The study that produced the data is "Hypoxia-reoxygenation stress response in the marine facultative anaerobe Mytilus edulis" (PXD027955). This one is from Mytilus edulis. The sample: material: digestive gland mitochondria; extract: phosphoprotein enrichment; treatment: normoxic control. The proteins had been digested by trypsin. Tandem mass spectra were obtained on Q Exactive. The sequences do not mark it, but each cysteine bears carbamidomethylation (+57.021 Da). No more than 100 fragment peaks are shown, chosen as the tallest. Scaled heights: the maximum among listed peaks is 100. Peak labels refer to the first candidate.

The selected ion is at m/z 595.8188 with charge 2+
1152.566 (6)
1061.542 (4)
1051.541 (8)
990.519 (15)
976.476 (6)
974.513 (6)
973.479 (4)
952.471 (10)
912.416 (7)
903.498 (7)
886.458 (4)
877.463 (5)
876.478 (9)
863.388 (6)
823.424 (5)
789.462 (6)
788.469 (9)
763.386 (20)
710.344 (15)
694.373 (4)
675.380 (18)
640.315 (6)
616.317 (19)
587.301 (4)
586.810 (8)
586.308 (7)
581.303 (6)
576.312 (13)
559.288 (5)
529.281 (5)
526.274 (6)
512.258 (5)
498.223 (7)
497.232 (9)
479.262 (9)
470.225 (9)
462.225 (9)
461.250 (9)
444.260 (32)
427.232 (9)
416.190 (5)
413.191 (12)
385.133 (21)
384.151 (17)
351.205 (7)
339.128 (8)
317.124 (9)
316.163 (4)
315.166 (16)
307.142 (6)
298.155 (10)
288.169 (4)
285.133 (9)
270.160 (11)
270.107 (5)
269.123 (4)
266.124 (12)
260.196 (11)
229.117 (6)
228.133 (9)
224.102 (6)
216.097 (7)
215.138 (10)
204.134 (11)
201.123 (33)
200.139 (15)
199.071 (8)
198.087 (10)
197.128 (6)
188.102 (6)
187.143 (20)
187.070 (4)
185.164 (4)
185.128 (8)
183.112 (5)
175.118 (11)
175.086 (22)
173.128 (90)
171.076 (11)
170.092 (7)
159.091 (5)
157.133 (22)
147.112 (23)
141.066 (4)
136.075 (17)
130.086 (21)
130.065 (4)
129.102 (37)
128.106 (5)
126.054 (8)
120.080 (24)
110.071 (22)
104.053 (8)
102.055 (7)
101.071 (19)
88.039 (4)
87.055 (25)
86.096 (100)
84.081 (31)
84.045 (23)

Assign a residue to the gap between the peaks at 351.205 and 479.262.
The peaks are 128.057 apart, matching glutamine (Q) with residue mass 128.059.

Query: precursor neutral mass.
It is 1189.623 Da, since (m/z − 1.00728) × 2 gives that value.

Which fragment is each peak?
y1 (147.112), y2 (204.134), y3 (351.205), y4 (479.262), y5 (616.317), y6 (763.386), y7 (876.478), y8 (990.519), b2 (201.123), b3 (315.166), y1-H2O (129.102), y1-NH3 (130.086), y4-H2O (461.250), y8-NH3 (973.479), b2-H2O (183.112), b6-H2O (694.373), a2 (173.128), precursor-H2O^2 (586.810), precursor-NH3^2 (587.301), internal FHQ (413.191), internal NLFH (512.258), internal LFHQ (526.274), imm Q-NH3 (84.045), imm K-NH3 (84.081), imm L/I (86.096), imm N (87.055), imm Q (101.071), imm H (110.071), imm F (120.080)

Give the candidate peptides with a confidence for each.
SLNLFHQFGK, probability 99%

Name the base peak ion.
m/z 86.096 is due to imm L/I, that is, the immonium ion of leucine or isoleucine.

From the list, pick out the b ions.
b2 and b3.

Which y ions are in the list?
y1, y2, y3, y4, y5, y6, y7 and y8.

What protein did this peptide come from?
oxaloacetate tautomerase (MEDL_638, A0A8S3PNM3), residues 53 to 62.